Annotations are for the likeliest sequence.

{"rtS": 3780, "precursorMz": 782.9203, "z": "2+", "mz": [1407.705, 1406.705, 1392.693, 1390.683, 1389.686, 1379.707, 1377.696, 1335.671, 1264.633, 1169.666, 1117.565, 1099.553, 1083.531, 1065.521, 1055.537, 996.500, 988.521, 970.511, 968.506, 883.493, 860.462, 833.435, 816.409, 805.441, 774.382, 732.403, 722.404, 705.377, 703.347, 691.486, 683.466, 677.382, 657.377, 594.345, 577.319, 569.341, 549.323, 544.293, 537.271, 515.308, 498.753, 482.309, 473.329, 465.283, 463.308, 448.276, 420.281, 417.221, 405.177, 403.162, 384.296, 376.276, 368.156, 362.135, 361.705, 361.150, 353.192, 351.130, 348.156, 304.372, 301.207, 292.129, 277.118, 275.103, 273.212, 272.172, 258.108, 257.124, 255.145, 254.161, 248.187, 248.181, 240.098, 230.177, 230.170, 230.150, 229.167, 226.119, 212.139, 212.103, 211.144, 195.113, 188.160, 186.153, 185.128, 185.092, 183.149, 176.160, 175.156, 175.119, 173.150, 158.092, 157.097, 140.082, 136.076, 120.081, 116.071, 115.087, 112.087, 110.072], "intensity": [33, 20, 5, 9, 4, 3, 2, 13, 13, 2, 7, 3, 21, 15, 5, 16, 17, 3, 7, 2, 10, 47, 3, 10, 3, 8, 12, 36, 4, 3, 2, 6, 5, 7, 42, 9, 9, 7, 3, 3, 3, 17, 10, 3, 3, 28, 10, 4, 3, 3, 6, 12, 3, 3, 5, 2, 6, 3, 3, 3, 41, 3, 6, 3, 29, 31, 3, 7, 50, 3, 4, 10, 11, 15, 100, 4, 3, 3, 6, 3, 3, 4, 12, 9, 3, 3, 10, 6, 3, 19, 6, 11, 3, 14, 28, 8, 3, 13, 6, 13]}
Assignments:
- y_1, 175.119
- y_2, 272.172
- y_4, 482.309
- y_5, 569.341
- y_6, 732.403
- y_7, 860.462
- y_8, 988.521
- y_9, 1117.565
- y_10, 1264.633
- b_1, 301.207
- b_2, 448.276
- b_3, 577.319
- b_4, 705.377
- b_5, 833.435
- b_6, 996.500
- b_7, 1083.531
- y_1-17, 158.092
- y_2-18, 254.161
- y_2-17, 255.145
- y_4-17, 465.283
- y_8-18, 970.511
- y_9-18, 1099.553
- b_5-17, 816.409
- b_7-18, 1065.521
- a_1, 273.212
- a_2, 420.281
- a_3, 549.323
- a_4, 677.382
- a_5, 805.441
- a_6, 968.506
- a_7, 1055.537
- int SP-28, 157.097
- int PI-28, 183.149
- int SP, 185.092
- int PI, 211.144
- int EQ-18, 240.098
- int QQ, 257.124
- int EQ, 258.108
- int FE, 277.118
- int QY, 292.129
- int YSP, 348.156
- int FEQ, 405.177
- R-17 immonium, 112.087
- F immonium, 120.081
- Y immonium, 136.076
- whole tag, 230.170
Best candidate: (tmt)-AFEQQYSPIPR (confidence 0.99)
Chemical formula: C69[13C]4H110N17[15N]O20 | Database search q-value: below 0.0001 | Species: Homo sapiens | Observed mass: 1563.826 Da | Stretches of unproven order: P8-I9

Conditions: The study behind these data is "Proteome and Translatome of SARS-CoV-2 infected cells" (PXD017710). Species sampled: Homo sapiens. Experimental condition: run type: fraction series; material: cells; fraction: 4. Digested with trypsin. Mass spectrometer Q Exactive HF, fragmentation HCD.